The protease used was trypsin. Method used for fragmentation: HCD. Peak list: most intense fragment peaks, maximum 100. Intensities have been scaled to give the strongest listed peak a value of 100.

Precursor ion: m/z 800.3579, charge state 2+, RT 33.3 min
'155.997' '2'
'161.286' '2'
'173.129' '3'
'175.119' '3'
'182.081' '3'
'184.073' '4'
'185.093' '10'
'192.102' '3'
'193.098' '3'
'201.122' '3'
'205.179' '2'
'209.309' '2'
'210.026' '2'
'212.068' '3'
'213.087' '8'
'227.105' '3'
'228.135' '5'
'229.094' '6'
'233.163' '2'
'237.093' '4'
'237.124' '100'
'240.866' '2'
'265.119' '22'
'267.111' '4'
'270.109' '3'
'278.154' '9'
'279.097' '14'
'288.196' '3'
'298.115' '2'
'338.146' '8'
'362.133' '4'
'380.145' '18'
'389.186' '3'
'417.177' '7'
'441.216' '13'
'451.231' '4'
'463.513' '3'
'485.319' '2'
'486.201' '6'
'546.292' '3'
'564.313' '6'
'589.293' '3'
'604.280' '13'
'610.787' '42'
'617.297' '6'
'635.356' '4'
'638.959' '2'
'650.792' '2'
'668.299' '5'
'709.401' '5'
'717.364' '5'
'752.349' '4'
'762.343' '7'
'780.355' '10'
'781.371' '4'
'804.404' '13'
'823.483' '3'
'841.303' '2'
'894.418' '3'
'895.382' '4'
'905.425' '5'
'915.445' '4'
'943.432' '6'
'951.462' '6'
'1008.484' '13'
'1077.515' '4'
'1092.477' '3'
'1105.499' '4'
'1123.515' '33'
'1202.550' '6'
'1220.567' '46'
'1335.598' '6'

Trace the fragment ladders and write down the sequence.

Precursor m/z 800.3579 at 2+ works out to 1598.701 Da neutral mass.

y ions, from the C-terminus, starting at water plus a proton (19.018):
y2 278.154: +259.136 = a gap that may be K + M (this step gives no order)
y3 441.216: +163.062 = Y
y4 604.280: +163.064 = Y
y5 717.364: +113.084 = L/I
y6 804.404: +87.040 = S
y7 951.462: +147.058 = F
y8 1008.484: +57.022 = G
y9 1123.515: +115.031 = a gap consistent with D
y10 1220.567: +97.052 = P
y11 1335.598: +115.031 = D
End of the y ladder to MH+: 264.11 = a gap that may be T + Y (this step gives no order)

Starting from a proton (1.007), the b series reads from the N-terminus:
b2 265.119: +264.112 = a gap that may be T + Y (this step gives no order)
b3 380.145: +115.026 = D

Together the steps give (264.112 Da)DP(115.031 Da)GFSLYY(259.136 Da), with each open stretch written as its mass. L = Leu or Ile.

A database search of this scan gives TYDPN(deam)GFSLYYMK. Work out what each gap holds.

TY weighs 264.111, for the gap of 264.112.
N(deam) weighs 115.027, for the gap of 115.031.
MK weighs 259.135, for the gap of 259.136.
The peptide's calculated mass is 1598.696 Da.

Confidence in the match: 99%
Ion assignments:
237.124 → a2
1220.567 → y10
610.787 → y10^2
1123.515 → y9
265.119 → b2
380.145 → b3
279.097 → YD internal
441.216 → y3
1008.484 → y8
804.404 → y6
604.280 → y4
185.093 → DP-28 internal
278.154 → y2
213.087 → DP internal
417.177 → PN(deam)GF internal
617.297 → PN(deam)GFSL internal
1335.598 → y11
951.462 → y7
1202.550 → y10-18
717.364 → y5
668.299 → y11^2
362.133 → b3-18
1105.499 → y9-18
270.109 → PN(deam)G internal
173.129 → SL-28 internal
201.122 → SL internal